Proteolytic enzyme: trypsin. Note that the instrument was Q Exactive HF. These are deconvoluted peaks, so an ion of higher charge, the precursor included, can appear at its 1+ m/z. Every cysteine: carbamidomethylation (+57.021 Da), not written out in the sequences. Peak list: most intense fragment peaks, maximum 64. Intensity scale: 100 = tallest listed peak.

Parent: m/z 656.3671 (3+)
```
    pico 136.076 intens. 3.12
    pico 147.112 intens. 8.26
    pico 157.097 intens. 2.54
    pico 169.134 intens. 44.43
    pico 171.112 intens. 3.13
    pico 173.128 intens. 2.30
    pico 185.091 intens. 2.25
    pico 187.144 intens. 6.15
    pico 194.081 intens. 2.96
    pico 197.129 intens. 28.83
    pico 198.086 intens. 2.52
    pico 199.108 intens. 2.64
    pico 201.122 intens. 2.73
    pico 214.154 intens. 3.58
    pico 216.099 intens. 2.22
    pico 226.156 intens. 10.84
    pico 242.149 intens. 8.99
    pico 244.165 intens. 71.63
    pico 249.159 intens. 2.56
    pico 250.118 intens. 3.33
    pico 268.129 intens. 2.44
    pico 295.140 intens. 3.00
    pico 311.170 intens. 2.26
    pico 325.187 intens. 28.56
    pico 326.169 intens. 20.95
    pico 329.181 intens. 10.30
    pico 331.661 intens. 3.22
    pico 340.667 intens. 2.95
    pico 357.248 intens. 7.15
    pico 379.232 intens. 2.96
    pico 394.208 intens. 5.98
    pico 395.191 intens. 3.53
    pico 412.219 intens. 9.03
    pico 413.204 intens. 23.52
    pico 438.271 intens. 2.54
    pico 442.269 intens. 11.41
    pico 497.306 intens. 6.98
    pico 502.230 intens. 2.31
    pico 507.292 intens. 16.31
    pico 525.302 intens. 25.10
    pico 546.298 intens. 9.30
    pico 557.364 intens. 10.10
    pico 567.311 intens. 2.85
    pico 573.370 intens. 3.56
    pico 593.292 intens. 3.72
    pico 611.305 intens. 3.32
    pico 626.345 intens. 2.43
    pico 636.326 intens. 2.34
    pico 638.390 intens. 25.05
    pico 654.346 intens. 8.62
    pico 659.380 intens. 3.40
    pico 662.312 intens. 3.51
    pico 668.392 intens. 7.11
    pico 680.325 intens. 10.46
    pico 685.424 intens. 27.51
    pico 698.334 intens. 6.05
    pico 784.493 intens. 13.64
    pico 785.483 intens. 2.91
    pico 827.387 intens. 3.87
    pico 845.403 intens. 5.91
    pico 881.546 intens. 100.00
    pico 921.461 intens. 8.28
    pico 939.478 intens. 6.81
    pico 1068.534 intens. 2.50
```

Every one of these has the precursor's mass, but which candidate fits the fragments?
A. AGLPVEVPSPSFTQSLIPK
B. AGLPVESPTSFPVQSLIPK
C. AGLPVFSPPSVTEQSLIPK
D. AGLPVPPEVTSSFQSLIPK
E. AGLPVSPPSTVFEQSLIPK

Best fit: B

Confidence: 99%
Annotation: 881.546 y8, 244.165 y2, 169.134 int PV-CO, 197.129 int PV, 325.187 int PVQ, 685.424 y6, 525.302 int PVQSL, 638.390 int PVQSLI, 413.204 int PVES, 326.169 int PVE, 784.493 y7, 442.269 int QSLI, 226.156 y2-H2O, 329.181 int QSL, 557.364 y5, 412.219 int PVQS, 242.149 b3, 654.346 b7, 921.461 b10-H2O, 147.112 y1, 357.248 y3, 668.392 y6-NH3, 939.478 b10, 214.154 a3, 611.305 int PVESPT, 171.112 int GL, 567.311 b6, 201.122 int SL, 199.108 int PT, 438.271 b5, 157.097 int SP-CO, 198.086 int QS-H2O, 1068.534 b11-H2O, 173.128 int SL-CO, 311.170 int QSL-H2O, 185.091 int SP, 216.099 int QS